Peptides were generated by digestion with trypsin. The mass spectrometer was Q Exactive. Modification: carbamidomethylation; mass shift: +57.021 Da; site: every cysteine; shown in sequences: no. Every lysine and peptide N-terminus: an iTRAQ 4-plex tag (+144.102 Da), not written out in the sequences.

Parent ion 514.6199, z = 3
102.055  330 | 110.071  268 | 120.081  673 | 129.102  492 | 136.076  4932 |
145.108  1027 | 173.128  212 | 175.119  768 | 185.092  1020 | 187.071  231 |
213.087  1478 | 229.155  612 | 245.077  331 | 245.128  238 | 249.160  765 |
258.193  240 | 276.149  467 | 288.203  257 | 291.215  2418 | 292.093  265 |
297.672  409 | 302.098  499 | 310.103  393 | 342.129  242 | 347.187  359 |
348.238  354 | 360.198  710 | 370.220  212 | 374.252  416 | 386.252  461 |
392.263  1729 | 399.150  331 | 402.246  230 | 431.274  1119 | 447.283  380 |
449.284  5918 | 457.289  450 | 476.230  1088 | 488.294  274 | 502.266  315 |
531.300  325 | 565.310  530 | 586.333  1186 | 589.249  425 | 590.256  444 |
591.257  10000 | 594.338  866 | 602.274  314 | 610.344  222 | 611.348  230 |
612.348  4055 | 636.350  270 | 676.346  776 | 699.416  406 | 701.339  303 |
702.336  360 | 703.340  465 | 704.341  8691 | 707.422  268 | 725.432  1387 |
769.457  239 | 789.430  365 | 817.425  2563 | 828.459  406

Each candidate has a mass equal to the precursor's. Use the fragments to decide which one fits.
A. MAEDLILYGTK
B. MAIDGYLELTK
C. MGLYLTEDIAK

Answer: A, MAEDLILYGTK.

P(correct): 99%
What each peak is: 102.055 Imm-E, 136.076 Imm-Y, 145.108 whole tag, 245.077 ED internal, 276.149 b1, 291.215 y1, 297.672 y4-H2O++, 347.187 b2, 374.252 y2-H2O, 392.263 y2, 431.274 y3-H2O, 449.284 y3, 476.230 b3, 591.257 b4, 594.338 y4-H2O, 612.348 y4, 676.346 a5, 704.341 b5, 707.422 y5-H2O, 725.432 y5, 789.430 a6, 817.425 b6